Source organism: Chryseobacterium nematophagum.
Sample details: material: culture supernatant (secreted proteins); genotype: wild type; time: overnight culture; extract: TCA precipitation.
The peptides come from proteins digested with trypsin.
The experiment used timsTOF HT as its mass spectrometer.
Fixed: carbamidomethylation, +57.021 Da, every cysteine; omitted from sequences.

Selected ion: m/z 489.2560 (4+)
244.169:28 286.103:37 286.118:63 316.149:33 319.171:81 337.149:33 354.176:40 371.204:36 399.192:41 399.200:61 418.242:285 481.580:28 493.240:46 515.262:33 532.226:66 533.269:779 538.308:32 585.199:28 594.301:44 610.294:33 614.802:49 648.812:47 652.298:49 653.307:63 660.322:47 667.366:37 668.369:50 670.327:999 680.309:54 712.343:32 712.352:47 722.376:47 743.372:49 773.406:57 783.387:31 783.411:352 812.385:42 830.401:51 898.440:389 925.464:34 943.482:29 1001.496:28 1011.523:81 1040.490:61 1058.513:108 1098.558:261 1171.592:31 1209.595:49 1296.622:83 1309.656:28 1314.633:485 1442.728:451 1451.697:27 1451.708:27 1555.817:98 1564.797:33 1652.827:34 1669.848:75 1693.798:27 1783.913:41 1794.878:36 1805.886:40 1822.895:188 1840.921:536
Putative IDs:
  LGNNLKSESIDIHDVSGR, very strong, 99%
Mods: none
Monoisotopic mass: 1952.9916 Da
Precursor error: +1.7 ppm
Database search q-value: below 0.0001
Species: Chryseobacterium nematophagum
Interpreted peaks:
244.169 28 ?
286.103 37 ?
286.118 63 internal-GNN
316.149 33 internal-SID
319.171 81 y3+
337.149 33 ?
354.176 40 ?
371.204 36 a4+
399.192 41 ?
399.200 61 b4+
418.242 285 y4+
481.580 28 y13+++
493.240 46 ?
515.262 33 y5-H2O+
532.226 66 ?
533.269 779 y5+
538.308 32 ?
585.199 28 ?
594.301 44 ?
610.294 33 ?
614.802 49 ?
648.812 47 y12-H2O++
652.298 49 ?
653.307 63 y6-NH3+
660.322 47 ?
667.366 37 ?
668.369 50 ?
670.327 999 y6+
680.309 54 ?
712.343 32 ?
712.352 47 ?
722.376 47 ?
743.372 49 ?
773.406 57 ?
783.387 31 ?
783.411 352 y7+
812.385 42 ?
830.401 51 ?
898.440 389 y8+
925.464 34 ?
943.482 29 b9+
1001.496 28 ?
1011.523 81 y9+
1040.490 61 ?
1058.513 108 ?
1098.558 261 y10+
1171.592 31 b11+
1209.595 49 y11-H2O+
1296.622 83 y12-H2O+
1309.656 28 ?
1314.633 485 y12+
1442.728 451 y13+
1451.697 27 ?
1451.708 27 ?
1555.817 98 y14+
1564.797 33 ?
1652.827 34 y15-NH3+
1669.848 75 y15+
1693.798 27 ?
1783.913 41 y16+
1794.878 36 ?
1805.886 40 ?
1822.895 188 y17-H2O+
1840.921 536 y17+